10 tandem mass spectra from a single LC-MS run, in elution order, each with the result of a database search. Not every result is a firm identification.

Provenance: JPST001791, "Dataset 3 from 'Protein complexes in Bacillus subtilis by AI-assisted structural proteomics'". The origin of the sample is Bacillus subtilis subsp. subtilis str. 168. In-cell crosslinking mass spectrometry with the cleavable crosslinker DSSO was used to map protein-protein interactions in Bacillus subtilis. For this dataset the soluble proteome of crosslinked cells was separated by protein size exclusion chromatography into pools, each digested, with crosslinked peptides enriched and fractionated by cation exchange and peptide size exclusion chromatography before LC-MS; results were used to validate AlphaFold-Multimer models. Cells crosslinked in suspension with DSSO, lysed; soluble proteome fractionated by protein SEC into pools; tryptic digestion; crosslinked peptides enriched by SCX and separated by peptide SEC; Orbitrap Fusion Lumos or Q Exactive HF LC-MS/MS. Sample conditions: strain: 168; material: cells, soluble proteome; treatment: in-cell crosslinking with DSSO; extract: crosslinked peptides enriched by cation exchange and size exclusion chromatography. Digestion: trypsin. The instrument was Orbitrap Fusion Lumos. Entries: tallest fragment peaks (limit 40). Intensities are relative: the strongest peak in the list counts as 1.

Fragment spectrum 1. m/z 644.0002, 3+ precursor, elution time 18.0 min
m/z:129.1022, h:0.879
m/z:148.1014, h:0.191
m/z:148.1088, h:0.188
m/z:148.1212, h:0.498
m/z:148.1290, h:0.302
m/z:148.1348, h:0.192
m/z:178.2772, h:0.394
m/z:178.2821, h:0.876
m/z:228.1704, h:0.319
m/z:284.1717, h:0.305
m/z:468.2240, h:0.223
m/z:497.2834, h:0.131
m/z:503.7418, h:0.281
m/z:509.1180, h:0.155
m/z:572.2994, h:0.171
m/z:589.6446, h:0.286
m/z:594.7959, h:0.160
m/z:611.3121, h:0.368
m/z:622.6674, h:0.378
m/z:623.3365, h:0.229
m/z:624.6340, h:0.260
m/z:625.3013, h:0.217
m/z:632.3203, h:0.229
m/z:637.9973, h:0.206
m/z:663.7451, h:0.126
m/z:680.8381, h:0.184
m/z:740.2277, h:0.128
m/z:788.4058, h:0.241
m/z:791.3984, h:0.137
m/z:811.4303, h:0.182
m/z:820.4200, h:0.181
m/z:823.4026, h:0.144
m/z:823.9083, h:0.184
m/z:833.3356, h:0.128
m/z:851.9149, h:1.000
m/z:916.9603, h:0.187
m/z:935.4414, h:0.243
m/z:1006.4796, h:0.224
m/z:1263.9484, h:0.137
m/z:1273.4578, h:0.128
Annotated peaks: 284.1717 = y2, 497.2834 = y4, 788.4058 = y6, 935.4414 = y7, 468.2240 = y7^2+, 1006.4796 = y8, 503.7418 = y8^2+, 680.8381 = y12^2+, 823.4026 = y15^2+, 851.9149 = y16^2+, 228.1704 = b2, 811.4303 = b9, 823.9083 = b16^2+, 129.1022 = y1-18, 594.7959 = y10-18^2+, 622.6674 = precursor-64^3+, 637.9973 = precursor-18^3+
Candidates:
* VKGPTSPGSLAM[+15.9949]YQNVHK 0.99

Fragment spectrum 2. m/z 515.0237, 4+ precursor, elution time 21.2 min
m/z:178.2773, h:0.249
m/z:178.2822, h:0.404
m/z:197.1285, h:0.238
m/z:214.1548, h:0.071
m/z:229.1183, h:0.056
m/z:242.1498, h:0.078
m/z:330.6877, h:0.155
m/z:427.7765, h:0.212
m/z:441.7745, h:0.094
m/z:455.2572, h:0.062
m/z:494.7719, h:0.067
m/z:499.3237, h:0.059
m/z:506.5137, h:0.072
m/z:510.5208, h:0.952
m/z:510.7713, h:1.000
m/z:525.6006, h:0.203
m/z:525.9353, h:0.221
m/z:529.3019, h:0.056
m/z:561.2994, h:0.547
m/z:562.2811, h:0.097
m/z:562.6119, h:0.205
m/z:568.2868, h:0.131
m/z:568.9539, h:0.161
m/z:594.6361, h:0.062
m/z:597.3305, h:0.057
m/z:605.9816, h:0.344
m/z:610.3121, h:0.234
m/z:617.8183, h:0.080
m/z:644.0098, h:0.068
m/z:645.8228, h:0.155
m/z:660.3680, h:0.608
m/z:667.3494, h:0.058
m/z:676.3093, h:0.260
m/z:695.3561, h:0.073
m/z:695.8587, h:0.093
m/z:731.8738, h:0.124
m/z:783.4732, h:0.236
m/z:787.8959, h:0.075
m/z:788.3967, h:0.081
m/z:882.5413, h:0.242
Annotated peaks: 676.3093 = y6, 645.8228 = y12^2+, 695.3561 = y13^2+, 787.8959 = y15^2+, 525.6006 = y15^3+, 568.2868 = y16^3+, 605.9816 = y17^3+, 242.1498 = b2, 597.3305 = b5, 214.1548 = a2, 510.5208 = precursor-18^4+, 510.7713 = precursor-17^4+, 525.9353 = y15^3+ M+1, 695.8587 = y13^2+ M+1, 788.3967 = y15^2+ M+1
Candidates:
* QILQNAVHVAHAVGNNM[+15.9949]PK 0.90

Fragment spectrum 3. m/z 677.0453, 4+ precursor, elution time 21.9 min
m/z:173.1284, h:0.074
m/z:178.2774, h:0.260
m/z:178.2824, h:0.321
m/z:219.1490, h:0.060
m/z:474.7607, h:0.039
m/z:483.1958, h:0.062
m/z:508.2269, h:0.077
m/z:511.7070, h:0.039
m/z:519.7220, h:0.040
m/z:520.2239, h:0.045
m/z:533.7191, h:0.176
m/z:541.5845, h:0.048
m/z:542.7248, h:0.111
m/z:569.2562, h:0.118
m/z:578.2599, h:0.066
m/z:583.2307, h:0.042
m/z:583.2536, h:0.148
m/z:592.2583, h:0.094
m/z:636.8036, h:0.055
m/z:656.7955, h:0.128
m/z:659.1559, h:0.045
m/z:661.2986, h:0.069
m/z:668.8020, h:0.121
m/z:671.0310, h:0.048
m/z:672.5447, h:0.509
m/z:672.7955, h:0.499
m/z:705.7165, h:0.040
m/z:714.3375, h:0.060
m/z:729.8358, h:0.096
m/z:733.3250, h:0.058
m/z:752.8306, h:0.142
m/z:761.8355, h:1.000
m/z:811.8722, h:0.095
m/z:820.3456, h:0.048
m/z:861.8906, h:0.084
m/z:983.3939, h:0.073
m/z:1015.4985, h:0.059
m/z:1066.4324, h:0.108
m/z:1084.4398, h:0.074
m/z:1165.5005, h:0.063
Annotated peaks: 714.3375 = y5, 1015.4985 = y8, 668.8020 = y11^2+, 733.3250 = y12^2+, 761.8355 = y13^2+, 508.2269 = y13^3+, 861.8906 = y15^2+, 820.3456 = y21^3+, 983.3939 = b8, 1084.4398 = b9, 542.7248 = b9^2+, 592.2583 = b10^2+, 636.8036 = y11-64^2+, 729.8358 = y13-64^2+, 752.8306 = y13-18^2+, 483.1958 = b8-18^2+, 1066.4324 = b9-18, 533.7191 = b9-18^2+, 1165.5005 = b10-18, 583.2536 = b10-18^2+, 219.1490 = a2, 672.5447 = precursor-18^4+, 672.7955 = precursor-17^4+
Candidates:
* VFSHYDSM[+15.9949]TVGEM[+15.9949]SSTTVDHC[+71.0371]IR 0.90

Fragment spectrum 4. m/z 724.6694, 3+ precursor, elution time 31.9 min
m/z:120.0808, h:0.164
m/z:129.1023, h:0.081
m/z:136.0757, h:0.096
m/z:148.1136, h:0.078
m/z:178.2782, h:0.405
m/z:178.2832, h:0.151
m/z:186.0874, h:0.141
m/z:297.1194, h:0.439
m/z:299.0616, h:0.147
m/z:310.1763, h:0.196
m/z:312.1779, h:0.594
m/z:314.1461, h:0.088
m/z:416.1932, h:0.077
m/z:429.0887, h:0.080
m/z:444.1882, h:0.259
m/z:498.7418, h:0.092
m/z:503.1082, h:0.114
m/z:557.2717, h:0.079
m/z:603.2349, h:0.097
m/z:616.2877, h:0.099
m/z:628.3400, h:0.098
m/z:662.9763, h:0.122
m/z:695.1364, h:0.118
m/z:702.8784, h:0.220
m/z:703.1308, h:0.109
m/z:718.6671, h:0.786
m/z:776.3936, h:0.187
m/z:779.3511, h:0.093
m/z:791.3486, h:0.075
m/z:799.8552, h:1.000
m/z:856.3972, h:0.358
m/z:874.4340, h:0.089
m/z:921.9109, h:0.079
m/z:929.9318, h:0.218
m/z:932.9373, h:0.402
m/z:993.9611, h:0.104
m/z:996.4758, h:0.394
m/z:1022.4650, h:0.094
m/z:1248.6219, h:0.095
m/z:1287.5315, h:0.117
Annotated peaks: 312.1779 = y2, 996.4758 = y8, 498.7418 = y8^2+, 799.8552 = y13^2+, 856.3972 = y14^2+, 929.9318 = y15^2+, 993.9611 = y16^2+, 662.9763 = y16^3+, 1022.4650 = y17^2+, 186.0874 = b2, 314.1461 = b3, 791.3486 = y13-17^2+, 297.1194 = b3-17, 444.1882 = b4-17, 557.2717 = b5-17, 921.9109 = b16-18^2+, 718.6671 = precursor-18^3+, 120.0808 = imm(F)
Candidates:
* QGQFLGC[+71.0371]SFHPELTEDHR 0.90

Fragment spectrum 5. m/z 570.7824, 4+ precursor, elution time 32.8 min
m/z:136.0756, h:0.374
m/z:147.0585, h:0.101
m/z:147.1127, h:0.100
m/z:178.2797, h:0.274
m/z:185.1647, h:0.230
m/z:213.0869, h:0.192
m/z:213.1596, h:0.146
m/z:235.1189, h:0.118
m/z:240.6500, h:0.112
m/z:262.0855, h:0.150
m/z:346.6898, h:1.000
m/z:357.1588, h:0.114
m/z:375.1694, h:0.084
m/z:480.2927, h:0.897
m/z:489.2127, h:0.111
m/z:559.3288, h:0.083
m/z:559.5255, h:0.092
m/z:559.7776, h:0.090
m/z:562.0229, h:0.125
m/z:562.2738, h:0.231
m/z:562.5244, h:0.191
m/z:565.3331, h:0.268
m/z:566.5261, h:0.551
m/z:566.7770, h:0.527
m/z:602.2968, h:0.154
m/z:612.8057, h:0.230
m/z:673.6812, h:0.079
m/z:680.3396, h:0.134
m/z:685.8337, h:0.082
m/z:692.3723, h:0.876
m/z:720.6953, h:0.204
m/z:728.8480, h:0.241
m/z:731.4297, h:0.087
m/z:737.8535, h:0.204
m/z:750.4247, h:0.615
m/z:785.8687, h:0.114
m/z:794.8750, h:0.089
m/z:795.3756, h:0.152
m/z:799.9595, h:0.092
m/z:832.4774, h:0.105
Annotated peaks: 147.1127 = y1, 480.2927 = y4, 240.6500 = y4^2+, 692.3723 = y6, 346.6898 = y6^2+, 673.6812 = y18^3+, 262.0855 = b2, 375.1694 = b3, 489.2127 = b4, 602.2968 = b5, 612.8057 = b11^2+, 737.8535 = b13^2+, 794.8750 = b14^2+, 357.1588 = b3-18, 728.8480 = b13-18^2+, 785.8687 = b14-18^2+, 147.0585 = a1, 566.5261 = precursor-17^4+, 213.0869 = internal PD, 235.1189 = internal PH, 136.0756 = imm(Y), 566.7770 = precursor-17^4+ M+1, 795.3756 = b14^2+ M+1
Candidates:
* C[+71.0371]SLNILIHDGSYSNPDPHVK 0.90

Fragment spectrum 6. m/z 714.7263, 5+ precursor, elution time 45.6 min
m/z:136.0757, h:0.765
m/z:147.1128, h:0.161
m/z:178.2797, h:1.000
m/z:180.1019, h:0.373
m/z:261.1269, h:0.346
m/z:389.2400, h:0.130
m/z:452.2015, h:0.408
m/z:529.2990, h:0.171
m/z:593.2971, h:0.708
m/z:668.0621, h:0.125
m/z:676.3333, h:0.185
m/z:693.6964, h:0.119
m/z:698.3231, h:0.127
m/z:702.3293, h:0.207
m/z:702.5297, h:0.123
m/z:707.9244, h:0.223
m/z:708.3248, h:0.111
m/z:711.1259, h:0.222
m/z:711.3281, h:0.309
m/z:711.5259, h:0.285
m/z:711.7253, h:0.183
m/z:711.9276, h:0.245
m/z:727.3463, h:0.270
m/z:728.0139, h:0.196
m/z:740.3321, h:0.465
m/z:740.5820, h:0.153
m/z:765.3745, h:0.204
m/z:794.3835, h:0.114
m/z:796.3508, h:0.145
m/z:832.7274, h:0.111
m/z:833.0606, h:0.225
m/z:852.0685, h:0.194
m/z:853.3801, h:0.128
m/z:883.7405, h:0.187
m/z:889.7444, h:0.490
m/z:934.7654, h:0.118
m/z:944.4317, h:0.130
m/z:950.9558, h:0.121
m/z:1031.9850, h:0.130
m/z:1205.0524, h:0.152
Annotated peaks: 147.1128 = y1, 389.2400 = y3, 593.2971 = y5, 261.1269 = b2, 529.2990 = y5-64, 796.3508 = y14-17^2+, 711.1259 = precursor-18^5+, 711.3281 = precursor-17^5+, 136.0757 = imm(Y), 711.5259 = precursor-17^5+ M+1, 711.7253 = precursor-17^5+ M+2, 711.9276 = precursor-17^5+ M+3
Candidates:
* LM[+15.9949]AGTDPSHVHLLYDTGHAYISDGDYMGM[+15.9949]LEK 0.40
* LMAGTDPSHVHLLYDTGHAYISDGDYM[+15.9949]GM[+15.9949]LEK 0.15
* anything else 0.45

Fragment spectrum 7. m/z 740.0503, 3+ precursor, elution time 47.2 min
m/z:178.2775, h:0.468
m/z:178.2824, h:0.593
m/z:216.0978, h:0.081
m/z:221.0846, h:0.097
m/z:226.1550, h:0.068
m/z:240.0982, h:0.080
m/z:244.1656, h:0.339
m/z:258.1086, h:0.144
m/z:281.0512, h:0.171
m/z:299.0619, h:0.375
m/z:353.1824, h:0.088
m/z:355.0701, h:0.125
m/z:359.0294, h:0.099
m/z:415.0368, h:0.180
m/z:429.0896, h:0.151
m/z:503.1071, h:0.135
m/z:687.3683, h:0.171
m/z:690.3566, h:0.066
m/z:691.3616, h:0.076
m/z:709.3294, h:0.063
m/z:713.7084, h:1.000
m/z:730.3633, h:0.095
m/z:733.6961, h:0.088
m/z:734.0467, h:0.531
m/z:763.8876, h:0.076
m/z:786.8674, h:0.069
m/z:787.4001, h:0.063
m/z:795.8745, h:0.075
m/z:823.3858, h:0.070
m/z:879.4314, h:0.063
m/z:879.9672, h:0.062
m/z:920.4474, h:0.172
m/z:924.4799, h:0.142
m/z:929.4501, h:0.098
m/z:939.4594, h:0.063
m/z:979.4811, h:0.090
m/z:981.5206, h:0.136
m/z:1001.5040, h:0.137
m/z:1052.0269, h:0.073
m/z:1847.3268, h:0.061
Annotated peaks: 244.1656 = y2, 690.3566 = y12^2+, 763.8876 = y13^2+, 924.4799 = y16^2+, 258.1086 = b2, 795.8745 = b13^2+, 226.1550 = y2-18, 240.0982 = b2-18, 353.1824 = b3-18, 786.8674 = b13-18^2+, 929.4501 = b16-18^2+, 979.4811 = b17-17^2+, 734.0467 = precursor-18^3+
Candidates:
* EQLALHFPHC[+71.0371]EVDALTVPK 0.90

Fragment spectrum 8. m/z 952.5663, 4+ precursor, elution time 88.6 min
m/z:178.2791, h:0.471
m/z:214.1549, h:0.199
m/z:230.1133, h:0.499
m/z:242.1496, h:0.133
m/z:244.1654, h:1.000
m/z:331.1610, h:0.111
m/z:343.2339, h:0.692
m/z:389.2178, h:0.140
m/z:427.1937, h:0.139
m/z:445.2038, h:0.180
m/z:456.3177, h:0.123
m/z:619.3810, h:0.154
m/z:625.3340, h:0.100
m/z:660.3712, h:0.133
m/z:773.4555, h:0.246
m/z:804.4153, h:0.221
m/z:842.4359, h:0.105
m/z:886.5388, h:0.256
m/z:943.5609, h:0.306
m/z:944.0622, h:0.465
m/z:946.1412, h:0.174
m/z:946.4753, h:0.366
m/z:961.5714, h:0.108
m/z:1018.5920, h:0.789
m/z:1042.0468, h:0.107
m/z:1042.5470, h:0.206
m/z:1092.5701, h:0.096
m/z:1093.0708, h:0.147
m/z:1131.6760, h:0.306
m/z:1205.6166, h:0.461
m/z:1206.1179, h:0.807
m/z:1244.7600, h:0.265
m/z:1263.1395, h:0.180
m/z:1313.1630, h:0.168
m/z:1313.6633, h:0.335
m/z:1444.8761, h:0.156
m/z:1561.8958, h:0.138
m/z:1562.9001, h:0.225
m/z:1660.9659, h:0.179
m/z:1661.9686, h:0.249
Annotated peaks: none made
Candidates: unidentified

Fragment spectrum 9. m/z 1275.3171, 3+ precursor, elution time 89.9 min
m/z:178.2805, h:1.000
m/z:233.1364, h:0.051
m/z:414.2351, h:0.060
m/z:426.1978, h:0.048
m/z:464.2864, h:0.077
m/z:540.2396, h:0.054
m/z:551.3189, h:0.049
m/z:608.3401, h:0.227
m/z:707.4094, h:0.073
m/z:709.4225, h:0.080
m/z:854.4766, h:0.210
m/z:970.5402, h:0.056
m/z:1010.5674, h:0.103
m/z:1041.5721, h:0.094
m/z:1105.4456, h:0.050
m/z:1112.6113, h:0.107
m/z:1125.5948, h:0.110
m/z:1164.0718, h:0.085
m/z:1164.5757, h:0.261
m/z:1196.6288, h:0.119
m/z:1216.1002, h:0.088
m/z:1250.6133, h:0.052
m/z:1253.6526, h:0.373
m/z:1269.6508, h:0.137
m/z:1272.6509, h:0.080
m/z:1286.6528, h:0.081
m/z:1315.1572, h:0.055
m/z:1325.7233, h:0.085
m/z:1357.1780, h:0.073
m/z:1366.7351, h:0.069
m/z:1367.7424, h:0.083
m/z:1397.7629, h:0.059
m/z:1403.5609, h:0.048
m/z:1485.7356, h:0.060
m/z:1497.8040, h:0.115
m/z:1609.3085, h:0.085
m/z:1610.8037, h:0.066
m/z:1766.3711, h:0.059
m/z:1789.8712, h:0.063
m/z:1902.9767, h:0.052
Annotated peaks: 464.2864 = y4, 551.3189 = y5, 608.3401 = y6, 707.4094 = y7, 854.4766 = y8, 1010.5674 = y10, 1125.5948 = y11, 1196.6288 = y12, 1253.6526 = y13, 1366.7351 = y14, 1164.0718 = y23^2+, 414.2351 = b4, 709.4225 = b7, 970.5402 = b9, 1041.5721 = b10, 1112.6113 = b11, 1325.7233 = b14, 1497.8040 = b16, 1485.7356 = b31^2+, 1269.6508 = precursor-17^3+, 426.1978 = internal PADAA, 1367.7424 = y14 M+1
Candidates:
* DGKLPVVNFAAGGVATPADAALM[+15.9949]M[+15.9949]QLGADGVFVGSGIFK 0.90

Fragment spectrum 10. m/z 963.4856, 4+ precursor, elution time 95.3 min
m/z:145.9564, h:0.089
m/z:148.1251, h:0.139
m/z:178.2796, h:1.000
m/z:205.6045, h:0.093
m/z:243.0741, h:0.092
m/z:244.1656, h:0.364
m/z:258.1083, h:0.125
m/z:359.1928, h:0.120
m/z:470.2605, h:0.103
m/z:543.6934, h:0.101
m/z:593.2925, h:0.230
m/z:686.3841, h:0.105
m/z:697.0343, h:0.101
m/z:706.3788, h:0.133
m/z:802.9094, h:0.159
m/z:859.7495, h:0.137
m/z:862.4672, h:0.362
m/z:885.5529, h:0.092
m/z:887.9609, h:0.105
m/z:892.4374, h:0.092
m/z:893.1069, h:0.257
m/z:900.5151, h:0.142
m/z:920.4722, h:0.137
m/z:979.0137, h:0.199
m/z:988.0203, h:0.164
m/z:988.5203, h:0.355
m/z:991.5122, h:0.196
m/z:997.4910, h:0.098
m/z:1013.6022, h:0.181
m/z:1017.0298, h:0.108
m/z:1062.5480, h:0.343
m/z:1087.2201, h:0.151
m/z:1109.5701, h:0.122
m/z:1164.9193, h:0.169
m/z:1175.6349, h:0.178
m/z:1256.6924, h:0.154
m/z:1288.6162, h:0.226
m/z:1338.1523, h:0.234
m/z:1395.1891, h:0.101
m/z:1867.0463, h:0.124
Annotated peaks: none made
Candidates: no reliable match